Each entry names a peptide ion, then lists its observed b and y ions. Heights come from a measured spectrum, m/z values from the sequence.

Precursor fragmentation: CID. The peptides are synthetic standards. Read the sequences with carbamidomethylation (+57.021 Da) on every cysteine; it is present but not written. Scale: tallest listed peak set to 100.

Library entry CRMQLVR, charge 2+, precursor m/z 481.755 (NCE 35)
175.119; 53 [y1]
258.169; 92 [y4^2+]
274.187; 8 [y2]
288.623; 6 [b4^2+]
317.139; 11 [b2]
345.165; 6 [b5^2+]
387.271; 11 [y3]
394.699; 6 [b6^2+]
401.739; 6 [y6^2+]
448.180; 3 [b3]
515.330; 19 [y4]
576.238; 17 [b4]
646.370; 53 [y5]
689.322; 44 [b5]
788.391; 100 [b6]

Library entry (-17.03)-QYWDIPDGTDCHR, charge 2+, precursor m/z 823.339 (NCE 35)
461.182; 9 [b3]
472.209; 4 [y3]
535.738; 13 [y9^2+]
576.209; 44 [b4]
587.235; 2 [y4]
593.251; 2 [y10^2+]
686.291; 2 [y11^2+]
688.283; 1 [y5]
689.293; 7 [b5]
745.305; 15 [y6]
860.332; 3 [y7]
957.384; 100 [y8]
958.394; 32 [b8]
1070.468; 2 [y9]

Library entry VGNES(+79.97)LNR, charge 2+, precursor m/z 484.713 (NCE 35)
157.097; 21 [b2]
175.119; 69 [y1]
271.140; 23 [b3]
285.126; 5 [y4^2+]
289.162; 47 [y2]
349.647; 8 [y5^2+]
400.183; 41 [b4]
402.246; 32 [y3]
406.669; 100 [y6^2+]
567.181; 13 [b5]
569.244; 67 [y4]
680.265; 19 [b6]
698.287; 22 [y5]
794.308; 15 [b7]
812.330; 24 [y6]
869.351; 30 [y7]

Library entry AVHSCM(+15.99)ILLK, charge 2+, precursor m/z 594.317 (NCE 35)
260.197; 3 [y2]
308.172; 10 [b3]
373.281; 3 [y3]
395.204; 3 [b4]
408.181; 1 [b7^2+]
464.723; 4 [b8^2+]
486.365; 2 [y4]
509.265; 100 [y8^2+]
521.265; 2 [b9^2+]
555.234; 2 [b5]
558.799; 7 [y9^2+]
633.400; 2 [y5]
702.270; 1 [b6]
793.431; 6 [y6]
815.354; 5 [b7]
880.463; 25 [y7]
928.438; 9 [b8]
1017.522; 4 [y8]
1041.522; 9 [b9]

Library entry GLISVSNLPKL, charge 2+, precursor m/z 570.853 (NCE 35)
260.197; 5 [y2]
284.197; 7 [b3]
357.250; 100 [y3]
371.229; 6 [b4]
470.334; 21 [y4]
485.800; 32 [y9^2+]
505.306; 10 [b10^2+]
542.342; 4 [y10^2+]
557.329; 5 [b6]
584.377; 13 [y5]
671.409; 42 [y6]
770.477; 10 [y7]
784.456; 47 [b8]
857.509; 32 [y8]
881.509; 4 [b9]
970.593; 5 [y9]
1009.604; 2 [b10]

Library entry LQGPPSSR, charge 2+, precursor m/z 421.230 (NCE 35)
242.150; 43 [b2]
272.148; 3 [y5^2+]
299.171; 7 [b3]
300.659; 2 [y6^2+]
364.688; 6 [y7^2+]
446.236; 2 [y4]
543.289; 11 [y5]
600.310; 100 [y6]

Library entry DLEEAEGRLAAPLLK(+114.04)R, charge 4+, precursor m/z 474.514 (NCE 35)
175.119; 2 [y1]
229.118; 14 [b2]
265.674; 1 [y3^2+]
358.161; 4 [b3]
370.742; 25 [y5^2+]
384.584; 2 [y9^3+]
403.591; 5 [y10^3+]
406.261; 5 [y6^2+]
417.257; 10 [y2]
441.780; 3 [y7^2+]
446.605; 7 [y11^3+]
450.707; 1 [b8^2+]
487.203; 1 [b4]
498.322; 2 [y8^2+]
507.249; 21 [b9^2+]
513.298; 23 [y13^3+]
530.341; 9 [y3]
542.767; 1 [b10^2+]
556.313; 100 [y14^3+]
574.312; 1 [b15^3+]
578.286; 5 [b11^2+]
594.007; 4 [y15^3+]
604.883; 3 [y10^2+]
626.812; 3 [b12^2+]
643.425; 2 [y4]
669.404; 4 [y11^2+]
683.354; 2 [b13^2+]
704.923; 2 [y12^2+]
740.478; 6 [y5]
811.515; 1 [y6]